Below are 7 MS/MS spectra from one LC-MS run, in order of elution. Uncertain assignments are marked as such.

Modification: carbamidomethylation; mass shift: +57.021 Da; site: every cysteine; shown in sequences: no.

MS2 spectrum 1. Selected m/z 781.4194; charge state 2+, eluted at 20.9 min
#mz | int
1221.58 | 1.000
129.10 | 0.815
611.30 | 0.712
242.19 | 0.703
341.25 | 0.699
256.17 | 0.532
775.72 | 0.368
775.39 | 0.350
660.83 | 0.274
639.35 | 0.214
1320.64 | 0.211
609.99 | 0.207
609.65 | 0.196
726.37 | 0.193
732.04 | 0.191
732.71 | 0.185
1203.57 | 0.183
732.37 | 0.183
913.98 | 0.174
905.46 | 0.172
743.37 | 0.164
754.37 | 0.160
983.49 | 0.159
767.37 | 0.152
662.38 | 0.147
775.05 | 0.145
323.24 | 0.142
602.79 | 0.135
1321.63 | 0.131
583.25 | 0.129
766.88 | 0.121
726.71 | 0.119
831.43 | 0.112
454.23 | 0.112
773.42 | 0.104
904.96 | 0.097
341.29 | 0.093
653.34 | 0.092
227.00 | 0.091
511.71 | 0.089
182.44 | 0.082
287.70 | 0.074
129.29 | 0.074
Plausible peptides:
- IKVPQNQN(deam)GKSKGY | 0.90
Modifications: deamidation on N8 | Share of listed intensity explained: 47% | Bonds covered: 6 of 13 | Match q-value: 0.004 | Precursor neutral mass: 1560.824 Da
Interpreted peaks: b2 = 242.19 | b3-H2O = 323.24 | b3 = 341.25 | y4 = 454.23 | int PQNQN(deam) = 583.25 | y11-NH3++ = 602.79 | y11++ = 611.30 | y6 = 639.35 | y12++ = 660.83 | b12++ = 662.38 | y7 = 754.37 | y11-H2O = 1203.57 | y11 = 1221.58 | y12 = 1320.64

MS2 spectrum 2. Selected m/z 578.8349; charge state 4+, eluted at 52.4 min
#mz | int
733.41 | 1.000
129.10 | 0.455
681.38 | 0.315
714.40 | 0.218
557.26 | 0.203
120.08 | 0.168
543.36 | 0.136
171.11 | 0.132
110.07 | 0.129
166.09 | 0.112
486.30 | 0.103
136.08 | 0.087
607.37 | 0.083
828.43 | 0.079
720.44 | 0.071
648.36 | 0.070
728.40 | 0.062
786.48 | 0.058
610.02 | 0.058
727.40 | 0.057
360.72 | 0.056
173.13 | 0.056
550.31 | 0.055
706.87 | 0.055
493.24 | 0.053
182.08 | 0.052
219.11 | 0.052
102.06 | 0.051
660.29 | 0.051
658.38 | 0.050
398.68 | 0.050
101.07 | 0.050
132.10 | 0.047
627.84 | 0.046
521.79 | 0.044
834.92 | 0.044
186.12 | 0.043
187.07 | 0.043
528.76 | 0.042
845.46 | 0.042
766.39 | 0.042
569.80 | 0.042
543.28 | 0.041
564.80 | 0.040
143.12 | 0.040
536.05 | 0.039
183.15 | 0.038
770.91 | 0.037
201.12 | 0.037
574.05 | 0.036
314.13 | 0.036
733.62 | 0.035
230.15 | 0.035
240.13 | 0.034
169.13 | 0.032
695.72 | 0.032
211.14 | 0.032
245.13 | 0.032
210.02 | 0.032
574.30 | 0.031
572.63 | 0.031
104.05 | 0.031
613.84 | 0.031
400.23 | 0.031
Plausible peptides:
- IGVVN(deam)RSQKDIEGKKDIRAAL with an M+1 precursor | 0.50
- IGVVNRSQKDIEGKKDIRAAL with an M+2 precursor | 0.30
- IGVVNRSQ(deam)KDIEGKKDIRAAL with an M+1 precursor | 0.10
Deamidation and a 13C precursor both add about 1 Da.
Precursor neutral mass: 2311.310 Da (M+1 peak)
Interpreted peaks under the best match: imm(Q) = 101.07 | imm(E) = 102.06 | y1 = 132.10 | a2 = 143.12 | b2 = 171.11 | int GK = 186.12 | int EG = 187.07 | y9++ = 486.30 | y19++++ = 536.05 | y5 = 543.36 | y11++ = 607.37 | y16+++ = 610.02 | y17+++ = 648.36 | y6 = 658.38 | y18+++ = 681.38 | y19+++ = 714.40 | b7 = 727.40 | b7 isotope = 728.40 | y20+++ = 733.41 | y7 = 786.48

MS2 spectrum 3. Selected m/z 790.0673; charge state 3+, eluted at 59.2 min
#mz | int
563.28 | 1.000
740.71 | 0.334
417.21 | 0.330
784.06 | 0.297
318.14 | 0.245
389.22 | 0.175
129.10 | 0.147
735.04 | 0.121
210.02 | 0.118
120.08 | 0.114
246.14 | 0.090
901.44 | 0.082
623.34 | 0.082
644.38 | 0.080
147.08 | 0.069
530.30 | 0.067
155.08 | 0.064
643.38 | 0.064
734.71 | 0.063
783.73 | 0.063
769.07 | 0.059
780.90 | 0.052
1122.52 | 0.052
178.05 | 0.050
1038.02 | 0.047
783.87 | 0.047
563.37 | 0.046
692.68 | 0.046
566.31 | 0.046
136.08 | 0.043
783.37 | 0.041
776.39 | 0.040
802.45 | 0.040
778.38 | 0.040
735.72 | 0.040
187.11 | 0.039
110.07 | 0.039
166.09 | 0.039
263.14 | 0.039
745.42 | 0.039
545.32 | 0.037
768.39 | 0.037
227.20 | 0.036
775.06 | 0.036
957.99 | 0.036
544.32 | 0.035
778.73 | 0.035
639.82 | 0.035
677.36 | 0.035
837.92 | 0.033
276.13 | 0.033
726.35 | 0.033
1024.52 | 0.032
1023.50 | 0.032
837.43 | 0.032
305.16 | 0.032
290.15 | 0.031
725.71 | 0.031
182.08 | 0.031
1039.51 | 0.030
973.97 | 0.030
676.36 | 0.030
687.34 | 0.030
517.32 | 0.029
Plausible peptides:
- FQKIRETGERPSNEEIMRF with an M+1 precursor | 0.99
Modifications: none | Share of listed intensity explained: 29% | Bonds covered: 10 of 18 | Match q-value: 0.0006 | Precursor neutral mass: 2367.180 Da (M+1 peak)
Interpreted peaks: imm(F) = 120.08 | y1 = 166.09 | b2 = 276.13 | y2-NH3 = 305.16 | b4 = 517.32 | y4 = 566.31 | b10++ = 623.34 | y10++ = 639.82 | y18+++ = 740.71 | y13++ = 783.37 | precursor-H2O+++ = 783.73 | y13++ isotope = 783.87 | precursor-NH3+++ = 784.06 | b6 = 802.45 | b15++ = 901.44 | b16++ = 957.99 | y16-NH3++ = 973.97 | b17++ = 1023.50 | y17-NH3++ = 1038.02 | y9 = 1122.52

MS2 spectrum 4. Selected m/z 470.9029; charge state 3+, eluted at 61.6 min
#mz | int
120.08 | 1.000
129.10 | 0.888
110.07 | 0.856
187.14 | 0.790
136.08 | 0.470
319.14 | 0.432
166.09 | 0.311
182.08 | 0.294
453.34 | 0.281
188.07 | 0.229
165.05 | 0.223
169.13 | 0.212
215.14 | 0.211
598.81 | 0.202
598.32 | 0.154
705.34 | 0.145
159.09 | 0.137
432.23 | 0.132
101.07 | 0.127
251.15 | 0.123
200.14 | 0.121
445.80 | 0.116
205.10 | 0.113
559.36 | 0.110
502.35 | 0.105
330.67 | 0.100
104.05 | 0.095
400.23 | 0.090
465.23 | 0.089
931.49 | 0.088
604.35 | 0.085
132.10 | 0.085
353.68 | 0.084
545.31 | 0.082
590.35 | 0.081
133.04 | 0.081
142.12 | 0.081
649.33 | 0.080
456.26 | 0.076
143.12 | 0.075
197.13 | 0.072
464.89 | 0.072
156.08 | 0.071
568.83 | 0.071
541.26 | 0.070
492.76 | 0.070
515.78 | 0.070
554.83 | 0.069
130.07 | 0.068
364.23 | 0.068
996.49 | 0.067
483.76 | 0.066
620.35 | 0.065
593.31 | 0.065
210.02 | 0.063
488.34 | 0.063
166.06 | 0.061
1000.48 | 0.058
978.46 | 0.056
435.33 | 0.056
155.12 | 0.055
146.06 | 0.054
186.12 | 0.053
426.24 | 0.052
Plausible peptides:
- KDKADFCIIHY with an M+1 precursor | 0.98
Modifications: only the fixed ones | Share of listed intensity explained: 37% | Bonds covered: 5 of 10 | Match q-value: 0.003 | Precursor neutral mass: 1409.687 Da (M+1 peak)
Interpreted peaks: imm(H) = 110.07 | imm(F) = 120.08 | imm(C(cam)) = 133.04 | imm(Y) = 136.08 | y1 = 182.08 | y2 = 319.14 | int IIH = 364.23 | b4-NH3 = 426.24 | y3 = 432.23 | precursor-NH3+++ = 464.89 | precursor-NH3+++ isotope = 465.23 | b5-NH3 = 541.26 | y4 = 545.31 | y5 = 705.34 | b8 = 978.46

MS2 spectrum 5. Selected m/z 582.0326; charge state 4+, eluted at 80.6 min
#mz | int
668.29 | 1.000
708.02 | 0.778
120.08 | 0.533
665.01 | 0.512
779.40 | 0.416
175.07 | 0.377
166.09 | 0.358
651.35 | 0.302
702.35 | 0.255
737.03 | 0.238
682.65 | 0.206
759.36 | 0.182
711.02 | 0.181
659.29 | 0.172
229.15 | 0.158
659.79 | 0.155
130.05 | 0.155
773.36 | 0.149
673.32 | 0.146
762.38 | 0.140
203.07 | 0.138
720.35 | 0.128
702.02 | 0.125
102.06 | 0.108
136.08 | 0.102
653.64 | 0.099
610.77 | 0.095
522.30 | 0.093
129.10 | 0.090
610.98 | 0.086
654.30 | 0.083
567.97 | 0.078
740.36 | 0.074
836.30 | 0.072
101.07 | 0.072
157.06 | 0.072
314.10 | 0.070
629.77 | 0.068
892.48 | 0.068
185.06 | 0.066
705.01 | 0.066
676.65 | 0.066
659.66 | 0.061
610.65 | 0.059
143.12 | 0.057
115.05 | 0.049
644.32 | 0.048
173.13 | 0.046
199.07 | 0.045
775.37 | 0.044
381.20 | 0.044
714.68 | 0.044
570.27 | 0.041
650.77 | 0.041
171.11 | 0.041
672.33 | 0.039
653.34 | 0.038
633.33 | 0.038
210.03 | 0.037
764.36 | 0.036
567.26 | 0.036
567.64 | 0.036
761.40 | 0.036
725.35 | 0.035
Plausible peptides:
- DSEYERMGRGPGPLQERSLF with an M+1 precursor | 0.99
Modifications: none | Share of listed intensity explained: 69% | Bonds covered: 13 of 19 | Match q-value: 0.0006 | Precursor neutral mass: 2324.101 Da (M+1 peak)
Interpreted peaks: imm(Q) = 101.07 | imm(E) = 102.06 | imm(F) = 120.08 | imm(Y) = 136.08 | y1 = 166.09 | a2 = 175.07 | b2-H2O = 185.06 | b2 = 203.07 | b3-H2O = 314.10 | y6-H2O++ = 381.20 | y4 = 522.30 | y15+++ = 567.64 | y15+++ isotope = 567.97 | y16+++ = 610.65 | y16+++ isotope = 610.98 | y5-H2O = 633.33 | y5 = 651.35 | b17+++ = 653.64 | y17+++ = 665.01 | b12++ = 668.29 | b18+++ = 682.65 | y18+++ = 708.02 | b19+++ = 720.35 | y19+++ = 737.03 | y6-H2O = 761.40 | y6-NH3 = 762.38 | b14++ = 773.36 | precursor+++ = 775.37 | y6 = 779.40 | y7 = 892.48

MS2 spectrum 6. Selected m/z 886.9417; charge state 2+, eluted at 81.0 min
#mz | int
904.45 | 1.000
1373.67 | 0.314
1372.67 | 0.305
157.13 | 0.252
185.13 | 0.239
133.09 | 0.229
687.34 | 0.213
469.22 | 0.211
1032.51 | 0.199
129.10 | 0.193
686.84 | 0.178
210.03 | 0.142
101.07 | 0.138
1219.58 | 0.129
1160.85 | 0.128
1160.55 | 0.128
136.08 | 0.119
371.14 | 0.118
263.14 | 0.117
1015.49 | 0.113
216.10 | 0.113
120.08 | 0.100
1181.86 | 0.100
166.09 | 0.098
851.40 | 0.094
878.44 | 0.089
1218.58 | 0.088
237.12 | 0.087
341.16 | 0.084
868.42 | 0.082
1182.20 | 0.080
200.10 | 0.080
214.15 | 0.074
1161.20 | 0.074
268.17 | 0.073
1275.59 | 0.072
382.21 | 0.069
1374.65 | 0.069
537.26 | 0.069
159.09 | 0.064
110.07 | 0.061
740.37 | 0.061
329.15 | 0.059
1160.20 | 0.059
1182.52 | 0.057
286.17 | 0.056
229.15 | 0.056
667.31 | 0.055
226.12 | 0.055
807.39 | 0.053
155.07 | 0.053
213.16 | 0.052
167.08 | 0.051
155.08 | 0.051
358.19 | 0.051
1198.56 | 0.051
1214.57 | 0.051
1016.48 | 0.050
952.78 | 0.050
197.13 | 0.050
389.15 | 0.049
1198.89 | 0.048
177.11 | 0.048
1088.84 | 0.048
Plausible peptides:
- AITNPGWQPPRESTAF with an M+1 precursor | 0.99
Modifications: none | Share of listed intensity explained: 63% | Bonds covered: 10 of 15 | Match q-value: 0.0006 | Precursor neutral mass: 1771.869 Da (M+1 peak)
Interpreted peaks: imm(Q) = 101.07 | imm(F) = 120.08 | int PG = 155.08 | a2 = 157.13 | imm(W) = 159.09 | y1 = 166.09 | b2 = 185.13 | int TN = 216.10 | int QP = 226.12 | y2 = 237.12 | b3-H2O = 268.17 | b3 = 286.17 | int PGW = 341.16 | b4-H2O = 382.21 | int PGWQ = 469.22 | b6-NH3 = 537.26 | y12++ = 686.84 | y12++ isotope = 687.34 | b7 = 740.37 | y7 = 807.39 | b8-NH3 = 851.40 | b8 = 868.42 | y8 = 904.45 | y9-NH3 = 1015.49 | y9 = 1032.51 | y10 = 1218.58 | y10 isotope = 1219.58 | y11 = 1275.59 | y12 = 1372.67 | y12 isotope = 1373.67

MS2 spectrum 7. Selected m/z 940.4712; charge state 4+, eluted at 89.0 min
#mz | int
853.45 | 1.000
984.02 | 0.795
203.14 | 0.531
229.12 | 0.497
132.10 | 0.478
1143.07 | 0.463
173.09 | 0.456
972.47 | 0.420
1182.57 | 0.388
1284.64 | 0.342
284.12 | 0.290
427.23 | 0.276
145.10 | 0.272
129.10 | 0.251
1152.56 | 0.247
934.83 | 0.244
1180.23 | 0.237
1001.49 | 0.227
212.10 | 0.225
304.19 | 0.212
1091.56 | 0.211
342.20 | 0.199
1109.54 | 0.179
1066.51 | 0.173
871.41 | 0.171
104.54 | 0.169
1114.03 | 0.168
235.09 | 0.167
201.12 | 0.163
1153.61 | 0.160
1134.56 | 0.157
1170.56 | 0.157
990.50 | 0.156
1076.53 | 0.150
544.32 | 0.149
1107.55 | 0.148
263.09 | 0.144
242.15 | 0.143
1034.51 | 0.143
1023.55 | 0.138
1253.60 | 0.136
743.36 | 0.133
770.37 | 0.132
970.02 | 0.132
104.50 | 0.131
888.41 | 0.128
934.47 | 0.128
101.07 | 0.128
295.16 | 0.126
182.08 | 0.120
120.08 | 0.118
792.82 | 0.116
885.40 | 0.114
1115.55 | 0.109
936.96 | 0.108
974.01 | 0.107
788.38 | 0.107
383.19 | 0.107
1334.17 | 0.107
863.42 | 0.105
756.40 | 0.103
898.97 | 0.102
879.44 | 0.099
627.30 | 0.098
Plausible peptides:
- LDLPNSGGEAQAKKLGNNCVFAPADVTSEKDVQTAL with an M+1 precursor | 0.85
Modifications: only the fixed ones | Share of listed intensity explained: 33% | Bonds covered: 12 of 35 | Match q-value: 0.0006 | Precursor neutral mass: 3757.856 Da (M+1 peak)
Interpreted peaks: imm(Q) = 101.07 | imm(F) = 120.08 | y1 = 132.10 | a2 = 201.12 | y2 = 203.14 | b2 = 229.12 | int PAD = 284.12 | y3 = 304.19 | b3 = 342.20 | int PADV = 383.19 | y9 = 990.50 | b31+++ = 1076.53 | y10 = 1091.56 | b21++ = 1107.55 | b32+++ = 1109.54 | b22-NH3++ = 1134.56 | b22++ = 1143.07 | b25++ = 1284.64

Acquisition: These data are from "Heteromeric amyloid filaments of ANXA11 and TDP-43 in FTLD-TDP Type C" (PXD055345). The sample was taken from Homo sapiens. Digestion: chymotrypsin. Peptides were fragmented with HCD and the spectra were recorded on Q Exactive Plus.